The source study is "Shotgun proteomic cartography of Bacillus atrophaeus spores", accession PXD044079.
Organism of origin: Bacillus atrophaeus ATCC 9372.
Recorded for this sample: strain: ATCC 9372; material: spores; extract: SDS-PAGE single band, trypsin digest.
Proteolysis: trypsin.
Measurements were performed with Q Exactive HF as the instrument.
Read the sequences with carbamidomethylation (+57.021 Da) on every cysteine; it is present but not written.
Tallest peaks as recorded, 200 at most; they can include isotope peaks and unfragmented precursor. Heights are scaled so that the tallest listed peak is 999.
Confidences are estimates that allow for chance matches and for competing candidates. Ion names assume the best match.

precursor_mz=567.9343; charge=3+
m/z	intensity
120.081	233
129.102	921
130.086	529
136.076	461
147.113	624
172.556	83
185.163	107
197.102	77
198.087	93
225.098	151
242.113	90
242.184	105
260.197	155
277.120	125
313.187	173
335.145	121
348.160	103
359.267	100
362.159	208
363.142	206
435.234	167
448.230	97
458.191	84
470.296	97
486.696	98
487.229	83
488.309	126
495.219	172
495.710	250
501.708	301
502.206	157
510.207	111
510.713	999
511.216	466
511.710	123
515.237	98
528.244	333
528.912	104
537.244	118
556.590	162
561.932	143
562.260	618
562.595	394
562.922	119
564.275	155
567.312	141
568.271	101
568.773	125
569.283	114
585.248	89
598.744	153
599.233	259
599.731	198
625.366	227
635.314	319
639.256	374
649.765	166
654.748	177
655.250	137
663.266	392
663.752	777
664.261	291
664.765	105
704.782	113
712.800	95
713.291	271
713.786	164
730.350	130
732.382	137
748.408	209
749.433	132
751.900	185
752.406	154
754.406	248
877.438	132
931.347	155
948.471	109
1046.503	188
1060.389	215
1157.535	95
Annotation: y1 (147.113), y2 (260.197), y3 (359.267), y4 (488.309), y5 (625.366), y5^2 (313.187), y6 (754.406), y11^2 (730.350), y1-H2O (129.102), y1-NH3 (130.086), y4-H2O (470.296), y9-H2O (1157.535), b2-H2O (225.098), b3-H2O (362.159), b3-NH3 (363.142), b4-NH3 (510.207), b5-NH3 (639.256), b8-NH3 (1060.389), b9-H2O^2 (598.744), b9-NH3^2 (599.233), b10-H2O^2 (663.266), b10-NH3^2 (663.752), b11-H2O^2 (712.800), b11-NH3^2 (713.291), p-H2O^3 (561.932), p-NH3^3 (562.260), int. FE (277.120), int. EHEV (495.219), immonium F (120.081), immonium Y (136.076), p-NH3^3 M+1 (562.595), b9-NH3^2 M+1 (599.731)
Best candidate: QNHFEYEEHEVLK (high)
PTMs: none
Chemical formula: C76H108N20O25
Protein: ABC efflux transporter ATP-binding protein (BATR1942_04980, A0ABN3Z7D6)
Taxon: Bacillus atrophaeus
Measured neutral mass: 1700.781 Da
Order not shown by the fragments: Q1-N2, H3-E7